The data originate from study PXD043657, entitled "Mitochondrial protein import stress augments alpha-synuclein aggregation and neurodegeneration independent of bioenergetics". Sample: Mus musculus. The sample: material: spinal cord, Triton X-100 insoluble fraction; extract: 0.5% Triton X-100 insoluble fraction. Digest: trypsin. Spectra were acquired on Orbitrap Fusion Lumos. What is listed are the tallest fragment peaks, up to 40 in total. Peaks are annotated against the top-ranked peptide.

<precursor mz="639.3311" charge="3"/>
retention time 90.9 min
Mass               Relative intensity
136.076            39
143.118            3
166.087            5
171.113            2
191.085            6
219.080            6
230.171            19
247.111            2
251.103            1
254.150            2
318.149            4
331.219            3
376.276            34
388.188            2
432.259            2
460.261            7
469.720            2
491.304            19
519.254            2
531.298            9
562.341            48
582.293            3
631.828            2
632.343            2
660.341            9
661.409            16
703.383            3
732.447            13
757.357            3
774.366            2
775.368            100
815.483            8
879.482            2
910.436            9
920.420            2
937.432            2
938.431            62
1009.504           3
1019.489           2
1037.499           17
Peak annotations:
136.076,imm. Y
143.118,AV-CO internal
171.113,AV internal
191.085,M(ox)A-CO internal
219.080,M(ox)A internal
230.171,whole tag
247.111,VM(ox) internal
318.149,VM(ox)A internal
331.219,b(1)
376.276,y(1)
460.261,b(2)
491.304,y(2)
531.298,b(3)
562.341,y(3)
632.343,a(4)
660.341,b(4)
661.409,y(4)
732.447,y(5)
757.357,b(5)-H2O
775.368,b(5)
815.483,y(6)-CH4SO
879.482,y(6)
910.436,a(6)
920.420,b(6)-H2O
938.431,b(6)
1009.504,a(7)
1019.489,b(7)-H2O
1037.499,b(7)
Peptide matches:
* (tmt)-TEAEDYVM(ox)AVADK(tmt) (confidence 0.99)
Modified residues: a TMT 6/10/11-plex tag on the N-terminus, oxidation on M8 and a TMT 6/10/11-plex tag on K13
Formula: C77[13C]8H136N16[15N]2O29S
Monoisotopic mass: 1914.9650 Da
Precursor mass error: +3.4 ppm
Matched intensity: 94%
Source protein: Microtubule-associated protein 1B (Map1b, P14873)
Residues: 1036-1048
Order not shown by the fragments: none